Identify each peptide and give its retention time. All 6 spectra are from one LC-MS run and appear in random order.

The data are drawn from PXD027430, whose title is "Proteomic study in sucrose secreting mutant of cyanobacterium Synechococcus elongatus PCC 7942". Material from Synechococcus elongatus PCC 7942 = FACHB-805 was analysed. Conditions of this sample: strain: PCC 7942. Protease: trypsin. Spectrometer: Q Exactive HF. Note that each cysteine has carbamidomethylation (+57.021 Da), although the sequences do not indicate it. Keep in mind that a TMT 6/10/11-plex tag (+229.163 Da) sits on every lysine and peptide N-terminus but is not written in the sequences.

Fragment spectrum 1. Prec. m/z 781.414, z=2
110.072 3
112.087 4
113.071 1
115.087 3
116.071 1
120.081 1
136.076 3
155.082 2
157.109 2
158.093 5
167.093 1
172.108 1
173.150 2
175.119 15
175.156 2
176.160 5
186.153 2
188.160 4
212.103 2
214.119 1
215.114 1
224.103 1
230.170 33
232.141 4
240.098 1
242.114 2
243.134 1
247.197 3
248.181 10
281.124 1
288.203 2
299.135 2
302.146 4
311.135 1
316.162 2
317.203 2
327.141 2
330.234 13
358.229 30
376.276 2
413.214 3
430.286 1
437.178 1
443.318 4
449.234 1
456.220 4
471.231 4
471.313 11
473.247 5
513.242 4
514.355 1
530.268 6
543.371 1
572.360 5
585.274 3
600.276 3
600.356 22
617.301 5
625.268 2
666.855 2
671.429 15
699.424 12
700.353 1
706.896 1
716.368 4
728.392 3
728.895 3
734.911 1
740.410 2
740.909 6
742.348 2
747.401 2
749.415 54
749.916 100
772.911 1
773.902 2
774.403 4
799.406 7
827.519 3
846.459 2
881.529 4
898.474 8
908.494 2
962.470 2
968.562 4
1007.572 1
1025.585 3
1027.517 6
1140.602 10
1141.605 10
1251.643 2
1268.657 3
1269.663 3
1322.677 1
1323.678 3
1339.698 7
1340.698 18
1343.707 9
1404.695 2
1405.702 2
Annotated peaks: 112.087 imm(R-NH3) | 157.109 y1-H2O | 158.093 y1-NH3 | 175.119 y1 | 212.103 GPG internal | 215.114 y2-NH3 | 224.103 SGP-H2O internal | 230.170 whole tag | 232.141 y2 | 242.114 SGP internal | 299.135 SGPG internal | 302.146 y3-NH3 | 330.234 a1 | 358.229 b1 | 443.318 a2 | 456.220 y5-NH3 | 471.313 b2 | 473.247 y5 | 513.242 y6-NH3 | 530.268 y6 | 572.360 a3 | 600.276 y7-NH3 | 600.356 b3 | 617.301 y7 | 671.429 a4 | 699.424 b4 | 716.368 y8 | 749.415 parent-CH4SO++ | 799.406 y9-CH4SO | 846.459 b5 | 881.529 b6-CH4SO | 898.474 y10-CH4SO | 962.470 y10 | 968.562 b7-CH4SO | 1025.585 b8-CH4SO | 1027.517 y11-CH4SO | 1140.602 y12-CH4SO | 1141.605 y12-CH4SO M+1
Sequence: QLEVM(ox)VSGPGSGR
Confidence: near certain, 99%
Retention time: 38.8 min

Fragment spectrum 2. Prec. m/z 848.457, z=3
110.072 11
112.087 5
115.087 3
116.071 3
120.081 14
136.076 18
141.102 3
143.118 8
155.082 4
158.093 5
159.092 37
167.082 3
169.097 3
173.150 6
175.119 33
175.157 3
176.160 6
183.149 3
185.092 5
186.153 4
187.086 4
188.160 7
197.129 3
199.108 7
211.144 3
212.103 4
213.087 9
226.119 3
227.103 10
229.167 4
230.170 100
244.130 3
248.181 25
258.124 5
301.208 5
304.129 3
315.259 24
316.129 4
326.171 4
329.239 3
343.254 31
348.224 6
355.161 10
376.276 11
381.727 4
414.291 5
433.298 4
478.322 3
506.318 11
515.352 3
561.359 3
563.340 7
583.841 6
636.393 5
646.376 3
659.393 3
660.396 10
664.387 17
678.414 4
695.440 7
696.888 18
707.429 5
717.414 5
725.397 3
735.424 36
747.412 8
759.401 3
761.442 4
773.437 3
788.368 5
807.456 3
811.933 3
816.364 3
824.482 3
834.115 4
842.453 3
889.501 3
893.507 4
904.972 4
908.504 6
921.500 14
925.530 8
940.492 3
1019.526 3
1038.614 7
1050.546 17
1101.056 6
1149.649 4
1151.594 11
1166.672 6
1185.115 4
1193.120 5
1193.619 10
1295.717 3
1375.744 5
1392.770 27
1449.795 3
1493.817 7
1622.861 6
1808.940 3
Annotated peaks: 112.087 imm(R-NH3) | 136.076 imm(Y) | 158.093 y1-NH3 | 159.092 imm(W) | 175.119 y1 | 199.108 TP internal | 227.103 PE internal | 230.170 whole tag | 258.124 AW internal | 315.259 a1 | 316.129 WE internal | 343.254 b1 | 348.224 y3++ | 355.161 PEQ internal | 478.322 a2 | 506.318 b2 | 515.352 y2-NH3 | 563.340 b3 | 583.841 y7++ | 636.393 a4 | 646.376 b4-H2O | 664.387 b4 | 678.414 y3-NH3 | 695.440 y3 | 696.888 y9++ | 707.429 a5 | 717.414 b5-H2O | 735.424 b5 | 747.412 y10++ | 807.456 y4-NH3 | 811.933 y11++ | 824.482 y4 | 842.453 parent-H2O+++ | 893.507 a6 | 904.972 y12++ | 908.504 y5-NH3 | 921.500 b6 | 925.530 y5 | 940.492 y13++ | 1019.526 y15++ | 1038.614 y6 | 1050.546 b7 | 1101.056 y16++ | 1149.649 y7-NH3 | 1151.594 b8 | 1166.672 y7 | 1185.115 b16++ | 1295.717 y8 | 1375.744 y9-NH3 | 1392.770 y9 | 1493.817 y10 | 1622.861 y11 | 1808.940 y12
Sequence: IYGTAWETPEQLTEYKR
Confidence: near certain, 99%
Retention time: 65.7 min

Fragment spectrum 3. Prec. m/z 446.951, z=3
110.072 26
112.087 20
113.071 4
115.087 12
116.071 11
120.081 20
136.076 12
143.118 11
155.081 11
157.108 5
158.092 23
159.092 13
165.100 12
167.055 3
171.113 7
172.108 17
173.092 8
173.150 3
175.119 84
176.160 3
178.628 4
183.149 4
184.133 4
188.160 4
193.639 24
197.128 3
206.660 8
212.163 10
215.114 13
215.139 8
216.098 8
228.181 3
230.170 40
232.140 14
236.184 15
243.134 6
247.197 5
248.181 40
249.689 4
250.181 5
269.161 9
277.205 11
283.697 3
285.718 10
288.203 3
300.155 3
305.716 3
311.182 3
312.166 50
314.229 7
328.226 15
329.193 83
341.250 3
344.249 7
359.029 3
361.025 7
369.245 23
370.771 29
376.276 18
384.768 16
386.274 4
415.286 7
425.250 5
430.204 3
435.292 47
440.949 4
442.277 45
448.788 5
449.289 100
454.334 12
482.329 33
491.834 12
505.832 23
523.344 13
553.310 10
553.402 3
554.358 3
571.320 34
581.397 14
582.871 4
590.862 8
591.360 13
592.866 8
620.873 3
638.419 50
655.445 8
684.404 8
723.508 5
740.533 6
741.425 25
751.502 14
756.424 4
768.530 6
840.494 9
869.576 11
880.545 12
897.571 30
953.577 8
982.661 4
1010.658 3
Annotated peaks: 112.087 imm(R-NH3) | 143.118 GL-CO internal | 155.081 PG internal | 157.108 y1-H2O | 158.092 y1-NH3 | 165.100 y3++ | 171.113 GL internal | 175.119 y1 | 193.639 b1++ | 215.114 y2-NH3 | 215.139 LE-CO internal | 230.170 whole tag | 232.140 y2 | 243.134 LE internal | 250.181 b2++ | 300.155 GLE internal | 311.182 y3-H2O | 312.166 y3-NH3 | 328.226 b4++ | 329.193 y3 | 384.768 b5++ | 386.274 b1 | 425.250 y4-NH3 | 440.949 parent-H2O+++ | 442.277 y4 | 449.289 b6++ | 482.329 b2-NH3 | 505.832 b7++ | 553.310 y5-H2O | 554.358 b8++ | 571.320 y5 | 581.397 b3-NH3 | 582.871 b9++ | 638.419 b4-NH3 | 655.445 b4 | 684.404 y6 | 740.533 a5 | 741.425 y7 | 751.502 b5-NH3 | 768.530 b5 | 840.494 y8 | 869.576 a6 | 880.545 b6-NH3 | 897.571 b6 | 953.577 y9 | 982.661 a7 | 1010.658 b7
Sequence: RLVGLELPGR
Confidence: near certain, 99%
Retention time: 44.4 min

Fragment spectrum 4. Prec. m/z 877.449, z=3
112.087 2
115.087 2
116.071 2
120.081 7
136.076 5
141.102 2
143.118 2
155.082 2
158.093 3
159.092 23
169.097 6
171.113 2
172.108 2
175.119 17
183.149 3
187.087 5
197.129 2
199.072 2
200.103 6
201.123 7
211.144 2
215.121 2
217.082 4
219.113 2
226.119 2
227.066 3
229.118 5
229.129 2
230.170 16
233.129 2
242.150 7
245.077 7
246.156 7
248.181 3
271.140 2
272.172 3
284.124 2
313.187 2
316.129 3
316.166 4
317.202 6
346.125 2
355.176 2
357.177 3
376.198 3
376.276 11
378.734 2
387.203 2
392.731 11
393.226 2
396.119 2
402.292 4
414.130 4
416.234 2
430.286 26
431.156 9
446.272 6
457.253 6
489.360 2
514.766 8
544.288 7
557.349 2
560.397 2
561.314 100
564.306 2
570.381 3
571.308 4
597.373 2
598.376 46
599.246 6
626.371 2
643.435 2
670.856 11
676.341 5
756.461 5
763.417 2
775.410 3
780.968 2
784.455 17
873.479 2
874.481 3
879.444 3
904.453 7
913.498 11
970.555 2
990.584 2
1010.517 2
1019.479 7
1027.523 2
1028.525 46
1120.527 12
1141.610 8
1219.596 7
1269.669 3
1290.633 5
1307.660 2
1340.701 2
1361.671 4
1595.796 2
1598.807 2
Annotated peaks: 112.087 imm(R-NH3) | 120.081 imm(F) | 141.102 PA-CO internal | 143.118 AV-CO internal | 158.093 y1-NH3 | 159.092 imm(W) | 169.097 PA internal | 171.113 AV internal | 172.108 QA-CO internal | 175.119 y1 | 183.149 LP-CO internal | 199.072 TD-H2O internal | 200.103 QA internal | 201.123 VT internal | 211.144 LP internal | 217.082 TD internal | 219.113 AF internal | 227.066 ED-H2O internal | 229.118 DL internal | 229.129 y2-NH3 | 230.170 whole tag | 242.150 LQ internal | 245.077 ED internal | 246.156 y2 | 271.140 QAA internal | 284.124 DPA internal | 313.187 LQA internal | 316.129 WE internal | 316.166 PAF internal | 317.202 b1 | 346.125 TDE internal | 355.176 PAW internal | 357.177 DLQ internal | 376.198 y3-NH3 | 387.203 PAFA internal | 393.226 y3 | 402.292 a2 | 430.286 b2 | 431.156 WED internal | 544.288 y5-NH3 | 561.314 y5 | 570.381 a4 | 598.376 b4 | 599.246 PAWED internal | 676.341 y6 | 756.461 a5 | 775.410 y7 | 784.455 b5 | 904.453 y8 | 913.498 b6 | 1010.517 b7-H2O | 1019.479 y9 | 1028.525 b7 | 1120.527 y10 | 1141.610 b8 | 1219.596 y11 | 1269.669 b9 | 1290.633 y12 | 1340.701 b10 | 1361.671 y13
Sequence: SLPAWEDLQAAVTDEVDPAFAR
Confidence: near certain, 99%
Retention time: 100.2 min

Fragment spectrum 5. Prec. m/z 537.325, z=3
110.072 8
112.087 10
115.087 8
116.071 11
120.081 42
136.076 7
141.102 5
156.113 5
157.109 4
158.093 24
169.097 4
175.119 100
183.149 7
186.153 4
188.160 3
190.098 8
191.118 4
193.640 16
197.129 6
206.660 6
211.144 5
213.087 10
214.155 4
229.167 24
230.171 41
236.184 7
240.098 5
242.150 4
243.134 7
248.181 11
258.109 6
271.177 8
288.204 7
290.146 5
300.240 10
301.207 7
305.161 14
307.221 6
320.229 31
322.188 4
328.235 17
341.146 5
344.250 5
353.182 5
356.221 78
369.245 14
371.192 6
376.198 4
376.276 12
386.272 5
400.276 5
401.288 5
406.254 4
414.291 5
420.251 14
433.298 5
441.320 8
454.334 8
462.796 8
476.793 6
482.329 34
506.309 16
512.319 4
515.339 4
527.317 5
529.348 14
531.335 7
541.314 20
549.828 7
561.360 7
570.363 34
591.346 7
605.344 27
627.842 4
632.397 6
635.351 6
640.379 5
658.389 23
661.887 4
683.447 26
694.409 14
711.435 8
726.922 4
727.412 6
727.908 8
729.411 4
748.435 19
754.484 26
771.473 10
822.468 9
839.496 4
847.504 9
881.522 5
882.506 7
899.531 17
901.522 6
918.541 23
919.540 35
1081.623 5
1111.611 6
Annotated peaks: 112.087 imm(R-NH3) | 157.109 y1-H2O | 158.093 y1-NH3 | 175.119 y1 | 193.640 b1++ | 230.171 whole tag | 271.177 y2-NH3 | 288.204 y2 | 341.146 PDQ internal | 353.182 QIE-H2O internal | 356.221 b4++ | 371.192 QIE internal | 386.272 b1 | 401.288 y3 | 420.251 b5++ | 476.793 b6++ | 482.329 b2-NH3 | 512.319 y4-NH3 | 529.348 y4 | 541.314 b7++ | 605.344 b8++ | 640.379 y5-H2O | 658.389 y5 | 661.887 b9++ | 694.409 b4-NH3 | 711.435 b4 | 771.473 y6 | 822.468 b5-NH3 | 839.496 b5 | 881.522 y7-H2O | 882.506 y7-NH3 | 899.531 y7 | 1081.623 b7 | 1111.611 y9
Sequence: RIPDQIEQLLR
Confidence: near certain, 99%
Retention time: 63.9 min

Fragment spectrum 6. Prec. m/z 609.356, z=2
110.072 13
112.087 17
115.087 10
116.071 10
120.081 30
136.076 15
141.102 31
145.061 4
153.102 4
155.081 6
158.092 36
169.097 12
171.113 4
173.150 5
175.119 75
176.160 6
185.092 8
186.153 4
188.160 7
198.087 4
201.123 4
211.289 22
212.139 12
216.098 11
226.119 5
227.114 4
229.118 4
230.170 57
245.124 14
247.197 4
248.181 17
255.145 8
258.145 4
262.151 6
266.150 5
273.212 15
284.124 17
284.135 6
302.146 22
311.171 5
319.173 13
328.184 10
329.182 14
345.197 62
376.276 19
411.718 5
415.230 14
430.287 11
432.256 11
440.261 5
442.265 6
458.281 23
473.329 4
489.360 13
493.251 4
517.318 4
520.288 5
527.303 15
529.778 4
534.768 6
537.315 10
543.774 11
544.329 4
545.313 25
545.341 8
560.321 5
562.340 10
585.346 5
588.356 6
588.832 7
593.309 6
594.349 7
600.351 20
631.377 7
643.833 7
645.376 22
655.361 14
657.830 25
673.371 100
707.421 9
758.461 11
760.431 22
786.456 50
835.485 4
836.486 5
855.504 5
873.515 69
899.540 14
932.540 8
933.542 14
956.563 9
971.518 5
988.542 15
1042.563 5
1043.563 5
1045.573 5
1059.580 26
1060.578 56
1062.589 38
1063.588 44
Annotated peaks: 112.087 imm(R-NH3) | 145.061 GS internal | 158.092 y1-NH3 | 171.113 LG internal | 175.119 y1 | 198.087 SQ-H2O internal | 201.123 LS internal | 216.098 SQ internal | 230.170 whole tag | 245.124 y2-NH3 | 258.145 LGS internal | 262.151 y2 | 302.146 y3-NH3 | 311.171 LSQ-H2O internal | 319.173 y3 | 329.182 LSQ internal | 345.197 b1 | 415.230 y4-NH3 | 430.287 a2 | 432.256 y4 | 442.265 LSQI internal | 458.281 b2 | 517.318 a3 | 527.303 b3-H2O | 545.313 b3 | 545.341 y5 | 600.351 parent-H2O++ | 645.376 a4 | 655.361 b4-H2O | 673.371 b4 | 758.461 a5 | 760.431 y7 | 786.456 b5 | 855.504 y8-H2O | 873.515 y8 | 899.540 b6 | 956.563 b7
Sequence: DLSQILGSR
Confidence: near certain, 99%
Retention time: 60.6 min